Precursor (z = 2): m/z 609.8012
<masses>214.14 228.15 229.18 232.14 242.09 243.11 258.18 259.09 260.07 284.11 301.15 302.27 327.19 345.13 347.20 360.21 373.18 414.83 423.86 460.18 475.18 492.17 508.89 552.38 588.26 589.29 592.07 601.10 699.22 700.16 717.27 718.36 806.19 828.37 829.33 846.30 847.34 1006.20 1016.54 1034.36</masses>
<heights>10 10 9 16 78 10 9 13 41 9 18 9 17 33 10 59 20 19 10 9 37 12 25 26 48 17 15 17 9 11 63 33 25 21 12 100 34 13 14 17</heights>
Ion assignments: 360.21 [y3] | 475.18 [y4] | 588.26 [y5] | 717.27 [y6] | 846.30 [y7] | 423.86 [y7²⁺] | 1016.54 [y9] | 508.89 [y9²⁺] | 552.38 [y10²⁺] | 260.07 [b3] | 373.18 [b4] | 828.37 [y7-H2O] | 414.83 [y7-H2O²⁺] | 242.09 [b3-H2O] | 232.14 [a3] | 345.13 [a4] | 589.29 [y5 isotope] | 718.36 [y6 isotope] | 847.34 [y7 isotope]
Possible peptides: {"DSGIEEIDGRK": "99%"}
Monoisotopic mass: 1217.5888 Da
Mass error: -0.8 ppm
Matched intensity: 72%
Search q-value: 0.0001
Protein match: ATP-dependent protease PrkA (prkA, P39134)
Location: 50-60
Taxon: Bacillus subtilis

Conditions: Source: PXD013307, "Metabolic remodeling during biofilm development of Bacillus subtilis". Biological source: Bacillus subtilis subsp. subtilis NCIB 3610 = ATCC 6051 = DSM 10. The sample: strain: NCIB 3610; material: pellicle biofilm cells; time: 32 h. Proteins were proteolysed with trypsin. Frag. method: HCD. Fragment masses are of low resolution, good to about 0.5 m/z.